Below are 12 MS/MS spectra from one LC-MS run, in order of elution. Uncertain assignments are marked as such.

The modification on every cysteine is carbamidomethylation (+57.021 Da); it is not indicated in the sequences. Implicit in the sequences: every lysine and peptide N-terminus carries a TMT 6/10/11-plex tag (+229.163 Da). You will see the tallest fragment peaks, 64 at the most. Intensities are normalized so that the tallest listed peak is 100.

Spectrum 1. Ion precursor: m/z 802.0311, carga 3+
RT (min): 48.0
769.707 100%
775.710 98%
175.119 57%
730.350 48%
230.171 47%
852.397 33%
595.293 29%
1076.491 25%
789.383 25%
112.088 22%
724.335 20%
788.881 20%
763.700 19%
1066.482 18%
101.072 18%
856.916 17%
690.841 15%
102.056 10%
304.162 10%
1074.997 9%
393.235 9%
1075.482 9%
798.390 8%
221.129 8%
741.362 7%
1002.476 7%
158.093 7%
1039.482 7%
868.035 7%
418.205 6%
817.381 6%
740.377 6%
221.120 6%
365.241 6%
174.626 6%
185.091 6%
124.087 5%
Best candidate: YSDEQLNS[Phospho]GRQSPSQNER, 0.55; else YSDEQLNSGRQS[Phospho]PSQNER, 0.45
Protein match: Adenomatous polyposis coli protein (Apc, Q61315); Position in protein: 1029-1046
Peak identities (best match):
- 175.119: y1+
- 304.162: y2+
- 418.205: y3+
- 730.350: y6+
- 817.381: y7+
- 393.235: b1+
- 595.293: b3+
- 724.335: b4+
- 852.397: b5+
- 158.093: y1-NH3+
- 788.881: b12-H3PO4++
- 365.241: a1+
- 101.072: imm Q
- 102.056: imm E
- 112.088: imm R-NH3
- 230.171: tag ion
- 789.383: b12-H3PO4++ iso1

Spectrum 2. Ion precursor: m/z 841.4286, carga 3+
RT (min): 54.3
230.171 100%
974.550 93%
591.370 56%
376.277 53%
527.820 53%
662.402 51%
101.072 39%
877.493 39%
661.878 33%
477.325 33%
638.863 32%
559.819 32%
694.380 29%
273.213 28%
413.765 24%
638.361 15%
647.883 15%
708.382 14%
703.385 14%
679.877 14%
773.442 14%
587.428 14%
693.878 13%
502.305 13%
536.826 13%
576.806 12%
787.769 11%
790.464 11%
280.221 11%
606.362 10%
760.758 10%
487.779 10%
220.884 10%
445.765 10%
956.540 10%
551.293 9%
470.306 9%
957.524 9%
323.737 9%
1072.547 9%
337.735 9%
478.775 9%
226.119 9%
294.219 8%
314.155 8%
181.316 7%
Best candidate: KSM[Oxidation]S[Phospho]LDM[Oxidation]GQPSQANTK, 0.85; else KS[Phospho]M[Oxidation]SLDM[Oxidation]GQPSQANTK, 0.10
Precursor error: +4.5 ppm; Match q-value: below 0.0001; Protein match: Neurofibromin (Nf1, Q04690); Position in protein: 2522-2537
Peak identities (best match):
- 376.277: y1+
- 477.325: y2+
- 591.370: y3+
- 662.402: y4+
- 790.464: y5+
- 877.493: y6+
- 974.550: y7+
- 487.779: y7++
- 587.428: b1+
- 294.219: b1++
- 337.735: b2++
- 551.293: b5++
- 773.442: y5-NH3+
- 956.540: y7-H2O+
- 957.524: y7-NH3+
- 478.775: y7-H2O++
- 445.765: b4-H3PO4++
- 502.305: b5-H3PO4++
- 559.819: b6-H3PO4++
- 226.119: int(QP)
- 101.072: imm Q
- 230.171: tag ion

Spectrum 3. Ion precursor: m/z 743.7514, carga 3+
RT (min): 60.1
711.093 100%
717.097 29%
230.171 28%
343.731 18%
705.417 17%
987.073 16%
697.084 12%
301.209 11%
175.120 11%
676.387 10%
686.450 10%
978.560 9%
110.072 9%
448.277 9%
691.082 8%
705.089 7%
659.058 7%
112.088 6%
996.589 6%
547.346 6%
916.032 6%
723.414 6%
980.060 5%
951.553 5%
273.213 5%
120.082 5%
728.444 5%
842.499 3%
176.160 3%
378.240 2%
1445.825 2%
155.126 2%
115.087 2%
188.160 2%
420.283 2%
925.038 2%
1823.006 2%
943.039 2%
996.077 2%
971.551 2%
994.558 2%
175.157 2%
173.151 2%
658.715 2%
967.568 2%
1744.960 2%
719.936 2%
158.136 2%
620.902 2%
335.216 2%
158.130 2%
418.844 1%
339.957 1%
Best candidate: AFVESQQKS[Phospho]PGKR, 0.99
Precursor error: +1.6 ppm; Protein match: Microtubule-actin cross-linking factor 1, isoforms 1/2/3/4 (Macf1, Q9QXZ0); Position in protein: 1359-1371
Peak identities:
- 175.120: y1+
- 686.450: y4+
- 343.731: y4++
- 301.209: b1+
- 448.277: b2+
- 547.346: b3+
- 676.387: b4+
- 335.216: y4-NH3++
- 378.240: y5-H3PO4++
- 620.902: y7-H3PO4++
- 728.444: y9-H3PO4++
- 842.499: y11-H3PO4++
- 916.032: y12-H3PO4++
- 1445.825: b9-H3PO4+
- 723.414: b9-H3PO4++
- 273.213: a1+
- 420.283: a2+
- 711.093: prec-H3PO4+++
- 112.088: imm R-NH3
- 120.082: imm F
- 230.171: tag ion

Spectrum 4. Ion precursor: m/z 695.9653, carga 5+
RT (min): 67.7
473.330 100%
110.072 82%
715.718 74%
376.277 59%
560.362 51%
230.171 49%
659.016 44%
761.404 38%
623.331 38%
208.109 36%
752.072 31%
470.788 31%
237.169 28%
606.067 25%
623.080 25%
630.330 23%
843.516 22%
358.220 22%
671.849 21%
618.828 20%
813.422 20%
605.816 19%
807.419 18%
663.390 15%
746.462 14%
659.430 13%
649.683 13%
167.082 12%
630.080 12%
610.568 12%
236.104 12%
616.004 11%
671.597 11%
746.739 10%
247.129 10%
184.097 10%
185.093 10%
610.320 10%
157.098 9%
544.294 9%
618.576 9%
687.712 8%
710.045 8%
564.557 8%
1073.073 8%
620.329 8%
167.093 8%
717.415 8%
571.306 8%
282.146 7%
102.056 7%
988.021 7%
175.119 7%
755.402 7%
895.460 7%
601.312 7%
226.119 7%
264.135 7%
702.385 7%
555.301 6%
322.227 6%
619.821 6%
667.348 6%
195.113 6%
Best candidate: TLRDHQEESYKEIGHSS[Phospho]PPSVSPK, 0.75; else TLRDHQEESYKEIGHS[Phospho]SPPSVSPK, 0.25
Protein match: Lysosomal cholesterol signaling protein (Gpr155, A2AWR3); Position in protein: 844-867
Peak identities (best match):
- 376.277: y1+
- 473.330: y2+
- 237.169: y2++
- 560.362: y3+
- 659.430: y4+
- 746.462: y5+
- 843.516: y6+
- 470.788: y7++
- 358.220: b4++
- 555.301: b7++
- 619.821: b8++
- 616.004: b11+++
- 988.021: b12++
- 659.016: b12+++
- 1073.073: b14++
- 715.718: b14+++
- 761.404: b15+++
- 157.098: int(PS-CO)
- 167.082: int(PS-H2O)
- 185.093: int(PS)
- 195.113: int(PP)
- 264.135: int(PPS-H2O)
- 282.146: int(PPS)
- 102.056: imm E
- 110.072: imm H
- 230.171: tag ion

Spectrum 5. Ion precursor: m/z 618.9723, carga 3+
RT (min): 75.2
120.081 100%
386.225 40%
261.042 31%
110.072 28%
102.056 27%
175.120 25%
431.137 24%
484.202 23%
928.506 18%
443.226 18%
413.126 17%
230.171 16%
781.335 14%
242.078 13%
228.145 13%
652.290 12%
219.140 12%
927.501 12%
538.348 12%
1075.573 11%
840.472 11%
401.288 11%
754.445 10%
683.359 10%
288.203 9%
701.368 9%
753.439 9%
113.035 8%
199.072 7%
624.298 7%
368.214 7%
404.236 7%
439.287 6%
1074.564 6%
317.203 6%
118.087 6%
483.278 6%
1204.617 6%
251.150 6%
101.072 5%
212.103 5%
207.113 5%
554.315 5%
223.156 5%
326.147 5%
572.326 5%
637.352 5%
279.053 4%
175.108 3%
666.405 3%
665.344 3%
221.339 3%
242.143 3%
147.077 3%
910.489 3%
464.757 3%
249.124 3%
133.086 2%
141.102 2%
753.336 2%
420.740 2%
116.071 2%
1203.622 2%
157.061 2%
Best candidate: SS[Phospho]PAEFSSSQHLLR, 0.98
Precursor error: +4.0 ppm; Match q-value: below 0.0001; Protein match: GRB2-associated-binding protein 2 (Gab2, Q9Z1S8); Position in protein: 142-155
Peak identities:
- 175.120: y1+
- 288.203: y2+
- 401.288: y3+
- 538.348: y4+
- 666.405: y5+
- 753.439: y6+
- 840.472: y7+
- 420.740: y7++
- 927.501: y8+
- 1074.564: y9+
- 1203.622: y10+
- 317.203: b1+
- 484.202: b2+
- 652.290: b4+
- 781.335: b5+
- 368.214: y6-H2O++
- 386.225: b2-H3PO4+
- 483.278: b3-H3PO4+
- 554.315: b4-H3PO4+
- 683.359: b5-H3PO4+
- 624.298: a4+
- 753.336: a5+
- 223.156: int(HL-CO)
- 251.150: int(HL)
- 101.072: imm Q
- 102.056: imm E
- 110.072: imm H
- 120.081: imm F
- 230.171: tag ion

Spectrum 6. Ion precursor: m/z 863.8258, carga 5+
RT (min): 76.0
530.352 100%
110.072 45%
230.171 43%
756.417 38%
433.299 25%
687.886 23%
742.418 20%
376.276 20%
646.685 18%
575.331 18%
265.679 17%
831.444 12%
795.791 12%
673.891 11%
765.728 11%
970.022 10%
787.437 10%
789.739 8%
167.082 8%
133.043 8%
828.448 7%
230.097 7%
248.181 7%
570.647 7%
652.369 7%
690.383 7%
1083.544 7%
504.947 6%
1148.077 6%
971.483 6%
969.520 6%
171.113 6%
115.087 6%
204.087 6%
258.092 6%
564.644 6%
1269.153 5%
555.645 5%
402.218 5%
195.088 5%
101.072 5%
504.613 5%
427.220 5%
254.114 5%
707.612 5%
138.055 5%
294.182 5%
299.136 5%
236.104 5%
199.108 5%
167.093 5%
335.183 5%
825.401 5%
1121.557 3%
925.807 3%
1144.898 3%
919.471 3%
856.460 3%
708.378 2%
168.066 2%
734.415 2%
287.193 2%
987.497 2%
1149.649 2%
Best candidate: GDTSTTKPGAHPTLDANGDALGHTACLQDS[Phospho]PCPGK, 0.98
Precursor error: +6.3 ppm; Protein match: Adhesion G protein-coupled receptor A1 (Adgra1, Q8C4G9); Position in protein: 330-364
Peak identities:
- 376.276: y1+
- 433.299: y2+
- 530.352: y3+
- 265.679: y3++
- 690.383: y4+
- 787.437: y5+
- 287.193: b1+
- 402.218: b2+
- 1149.649: b7+
- 575.331: b7++
- 652.369: b9++
- 687.886: b10++
- 756.417: b11++
- 504.613: b11+++
- 570.647: b13+++
- 969.520: b15++
- 646.685: b15+++
- 708.378: b17+++
- 1148.077: b19++
- 765.728: b19+++
- 856.460: y6-H3PO4+
- 971.483: y7-H3PO4+
- 167.093: int(GH-CO)
- 171.113: int(LG)
- 195.088: int(GH)
- 199.108: int(PT)
- 230.097: int(PC-CO)
- 258.092: int(PC)
- 427.220: int(PTLD)
- 101.072: imm Q
- 110.072: imm H
- 133.043: imm C(cam)
- 230.171: tag ion
- 504.947: b11+++ iso1
- 970.022: b15++ iso1

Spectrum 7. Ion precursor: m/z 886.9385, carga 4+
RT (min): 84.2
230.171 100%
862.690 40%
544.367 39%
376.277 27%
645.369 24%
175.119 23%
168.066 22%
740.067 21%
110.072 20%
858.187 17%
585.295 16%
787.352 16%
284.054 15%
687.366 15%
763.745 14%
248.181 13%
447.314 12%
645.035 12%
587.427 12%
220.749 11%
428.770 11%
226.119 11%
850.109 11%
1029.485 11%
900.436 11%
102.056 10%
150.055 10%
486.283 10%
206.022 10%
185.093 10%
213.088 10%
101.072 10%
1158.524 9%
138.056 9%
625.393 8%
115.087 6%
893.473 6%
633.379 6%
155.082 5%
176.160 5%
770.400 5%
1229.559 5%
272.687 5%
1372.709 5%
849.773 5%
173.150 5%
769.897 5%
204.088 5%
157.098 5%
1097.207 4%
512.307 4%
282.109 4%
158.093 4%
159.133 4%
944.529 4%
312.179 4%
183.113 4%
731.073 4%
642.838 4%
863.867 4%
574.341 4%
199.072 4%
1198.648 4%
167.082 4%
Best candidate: SGTSEKKEVS[Phospho]PDSSEAEELSDCLHR, 0.25; else S[Phospho]GTSEKKEVSPDSSEAEELSDCLHR, 0.15; else SGTSEKKEVSPDS[Phospho]SEAEELSDCLHR, 0.15; else SGTSEKKEVSPDSS[Phospho]EAEELSDCLHR, 0.10
Peak identities (best match):
- 175.119: y1+
- 312.179: y2+
- 585.295: y4+
- 787.352: y6+
- 900.436: y7+
- 1029.485: y8+
- 1158.524: y9+
- 1229.559: y10+
- 512.307: b8+++
- 158.093: y1-NH3+
- 863.867: y15-H2O++
- 102.056: imm E
- 110.072: imm H
- 230.171: tag ion

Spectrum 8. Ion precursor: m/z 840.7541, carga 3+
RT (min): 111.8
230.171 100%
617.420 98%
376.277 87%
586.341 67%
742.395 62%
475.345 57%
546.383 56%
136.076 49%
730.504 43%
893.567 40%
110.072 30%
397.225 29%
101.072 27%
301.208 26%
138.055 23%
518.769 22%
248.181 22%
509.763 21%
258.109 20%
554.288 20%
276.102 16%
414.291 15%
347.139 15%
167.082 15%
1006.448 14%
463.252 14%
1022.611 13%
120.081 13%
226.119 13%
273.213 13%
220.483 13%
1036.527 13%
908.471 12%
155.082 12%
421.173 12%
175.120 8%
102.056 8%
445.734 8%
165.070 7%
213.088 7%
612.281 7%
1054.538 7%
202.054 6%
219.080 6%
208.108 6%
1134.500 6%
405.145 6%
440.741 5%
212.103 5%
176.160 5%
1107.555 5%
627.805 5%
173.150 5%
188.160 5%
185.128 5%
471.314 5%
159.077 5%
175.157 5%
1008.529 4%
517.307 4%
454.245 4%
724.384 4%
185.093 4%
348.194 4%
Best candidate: ALGDSS[Phospho]PSQAM[Oxidation]QEYIAAVK, 0.75; else ALGDS[Phospho]SPSQAM[Oxidation]QEYIAAVK, 0.25
Protein match: Acyl-CoA-binding domain-containing protein 6 (Acbd6, Q9D061); Position in protein: 101-119
Peak identities (best match):
- 376.277: y1+
- 475.345: y2+
- 546.383: y3+
- 617.420: y4+
- 730.504: y5+
- 893.567: y6+
- 1022.611: y7+
- 301.208: b1+
- 414.291: b2+
- 471.314: b3+
- 586.341: b4+
- 742.395: b6-H3PO4+
- 1006.448: b8-H2O+
- 1054.538: b9-H3PO4+
- 1134.500: b9-H2O+
- 273.213: a1+
- 167.082: int(PS-H2O)
- 185.093: int(PS)
- 185.128: int(IA)
- 219.080: int(AM[Oxidation])
- 258.109: int(QE)
- 276.102: int(M[Oxidation]Q)
- 347.139: int(QAM[Oxidation])
- 348.194: int(YIA)
- 405.145: int(M[Oxidation]QE)
- 421.173: int(QEY)
- 101.072: imm Q
- 102.056: imm E
- 136.076: imm Y
- 230.171: tag ion

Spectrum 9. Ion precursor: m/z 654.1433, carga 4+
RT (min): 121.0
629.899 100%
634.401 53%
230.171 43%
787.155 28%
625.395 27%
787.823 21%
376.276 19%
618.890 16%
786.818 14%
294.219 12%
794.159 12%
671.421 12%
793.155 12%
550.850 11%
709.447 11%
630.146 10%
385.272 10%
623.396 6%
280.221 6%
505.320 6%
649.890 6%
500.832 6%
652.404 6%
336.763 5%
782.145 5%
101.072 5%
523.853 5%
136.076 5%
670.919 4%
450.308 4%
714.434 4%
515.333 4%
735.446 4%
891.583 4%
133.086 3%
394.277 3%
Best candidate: KIS[Phospho]GTTALQEALKEK, 0.75; else KISGTT[Phospho]ALQEALKEK, 0.15; else KISGT[Phospho]TALQEALKEK, 0.10
Peak identities (best match):
- 376.276: y1+
- 505.320: y2+
- 523.853: y5++
- 652.404: y7++
- 294.219: b1++
- 385.272: b3-H3PO4++
- 670.919: b9-H3PO4++
- 735.446: b10-H3PO4++
- 649.890: prec-NH3++++
- 101.072: imm Q
- 230.171: tag ion

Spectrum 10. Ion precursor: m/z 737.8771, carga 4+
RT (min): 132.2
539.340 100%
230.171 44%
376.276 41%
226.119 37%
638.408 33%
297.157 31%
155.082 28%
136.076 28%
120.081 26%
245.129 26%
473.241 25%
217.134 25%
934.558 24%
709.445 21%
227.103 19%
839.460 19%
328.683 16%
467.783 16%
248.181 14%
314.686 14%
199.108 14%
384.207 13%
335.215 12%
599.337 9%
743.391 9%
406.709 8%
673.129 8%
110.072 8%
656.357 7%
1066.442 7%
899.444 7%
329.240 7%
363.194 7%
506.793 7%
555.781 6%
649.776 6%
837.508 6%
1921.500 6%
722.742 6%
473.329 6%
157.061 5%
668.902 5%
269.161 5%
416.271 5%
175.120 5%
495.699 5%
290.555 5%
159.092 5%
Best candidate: VSGGS[Phospho]GSSSSPFLDLTPEPGAAVYK, 0.55; else VSGGSGSSSS[Phospho]PFLDLTPEPGAAVYK, 0.15; else VSGGSGS[Phospho]SSSPFLDLTPEPGAAVYK, 0.05; else VSGGSGSSSSPFLDLT[Phospho]PEPGAAVYK, 0.05
Peak identities (best match):
- 376.276: y1+
- 539.340: y2+
- 638.408: y3+
- 709.445: y4+
- 837.508: y6+
- 934.558: y7+
- 467.783: y7++
- 329.240: b1+
- 416.271: b2+
- 599.337: b5-H3PO4+
- 656.357: b6-H3PO4+
- 743.391: b7-H3PO4+
- 155.082: int(PG)
- 199.108: int(TP)
- 217.134: int(PF-CO)
- 226.119: int(PGA)
- 227.103: int(PE)
- 245.129: int(PF)
- 297.157: int(PGAA)
- 473.241: int(PFLD)
- 120.081: imm F
- 136.076: imm Y
- 230.171: tag ion

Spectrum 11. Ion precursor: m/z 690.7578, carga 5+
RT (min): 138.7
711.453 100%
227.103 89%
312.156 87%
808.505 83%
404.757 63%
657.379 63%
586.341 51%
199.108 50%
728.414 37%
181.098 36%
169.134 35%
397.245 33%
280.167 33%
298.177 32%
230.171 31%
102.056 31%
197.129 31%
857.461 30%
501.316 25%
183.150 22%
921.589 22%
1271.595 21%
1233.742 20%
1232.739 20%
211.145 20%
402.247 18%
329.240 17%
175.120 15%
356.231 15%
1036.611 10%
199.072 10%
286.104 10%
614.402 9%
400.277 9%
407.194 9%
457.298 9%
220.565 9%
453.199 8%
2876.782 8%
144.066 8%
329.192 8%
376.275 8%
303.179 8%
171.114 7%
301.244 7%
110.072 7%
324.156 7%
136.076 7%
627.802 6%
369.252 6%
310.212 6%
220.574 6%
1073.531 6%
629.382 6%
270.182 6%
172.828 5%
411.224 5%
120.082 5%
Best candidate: VAGEAAETDS[Phospho]EPEPEPTVVPVDLPPLVVQR, 0.75; else VAGEAAETDSEPEPEPT[Phospho]VVPVDLPPLVVQR, 0.15; else VAGEAAET[Phospho]DSEPEPEPTVVPVDLPPLVVQR, 0.05
Protein match: Biogenesis of lysosome-related organelles complex 1 subunit 3 (Bloc1s3, Q5U5M8); Position in protein: 52-81
Peak identities (best match):
- 175.120: y1+
- 303.179: y2+
- 402.247: y3+
- 501.316: y4+
- 614.402: y5+
- 711.453: y6+
- 356.231: y6++
- 808.505: y7+
- 404.757: y7++
- 921.589: y8+
- 1036.611: y9+
- 1232.739: y11+
- 329.240: b1+
- 400.277: b2+
- 457.298: b3+
- 586.341: b4+
- 657.379: b5+
- 728.414: b6+
- 857.461: b7+
- 1073.531: b9+
- 1271.595: b11-H3PO4+
- 301.244: a1+
- 629.382: a5+
- 169.134: int(VP-CO)
- 171.114: int(PT-CO)
- 181.098: int(PT-H2O)
- 183.150: int(LP-CO)
- 197.129: int(VP)
- 199.108: int(PT)
- 211.145: int(LP)
- 227.103: int(EP)
- 280.167: int(PTV-H2O)
- 298.177: int(PTV)
- 310.212: int(PLV)
- 312.156: int(PVD)
- 324.156: int(PEP)
- 397.245: int(PTVV)
- 411.224: int(VPVD)
- 453.199: int(EPEP)
- 102.056: imm E
- 230.171: tag ion
- 1233.742: y11+ iso1

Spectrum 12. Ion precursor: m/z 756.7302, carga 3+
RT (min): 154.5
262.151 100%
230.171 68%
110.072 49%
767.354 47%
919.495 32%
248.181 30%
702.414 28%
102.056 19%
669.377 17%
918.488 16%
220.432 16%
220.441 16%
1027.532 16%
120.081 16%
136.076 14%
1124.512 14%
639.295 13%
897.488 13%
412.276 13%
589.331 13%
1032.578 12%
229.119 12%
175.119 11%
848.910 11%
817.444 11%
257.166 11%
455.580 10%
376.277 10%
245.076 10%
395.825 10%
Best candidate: S[Phospho]LEQLDELITDLVIDSR, 0.99
Precursor error: +8.2 ppm; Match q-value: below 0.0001; Protein match: Apical junction component 1 homolog (Ajm1, A2AJA9); Position in protein: 576-592
Peak identities:
- 175.119: y1+
- 262.151: y2+
- 589.331: y5+
- 702.414: y6+
- 817.444: y7+
- 918.488: y8+
- 639.295: b3+
- 767.354: b4+
- 1124.512: b7+
- 412.276: b2-H3PO4+
- 669.377: b4-H3PO4+
- 897.488: b6-H3PO4+
- 229.119: int(LD)
- 245.076: int(DE)
- 102.056: imm E
- 230.171: tag ion

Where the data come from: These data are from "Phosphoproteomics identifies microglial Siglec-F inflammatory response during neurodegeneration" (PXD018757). Sample source (organism): Mus musculus. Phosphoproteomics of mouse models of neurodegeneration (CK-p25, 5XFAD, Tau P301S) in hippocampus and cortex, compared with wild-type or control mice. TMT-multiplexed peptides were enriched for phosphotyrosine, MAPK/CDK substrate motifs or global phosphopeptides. Experimental condition: method: TMT labelled, phosphopeptide enrichment, LC-MS/MS. Enzyme: trypsin. The spectra were recorded with HCD fragmentation.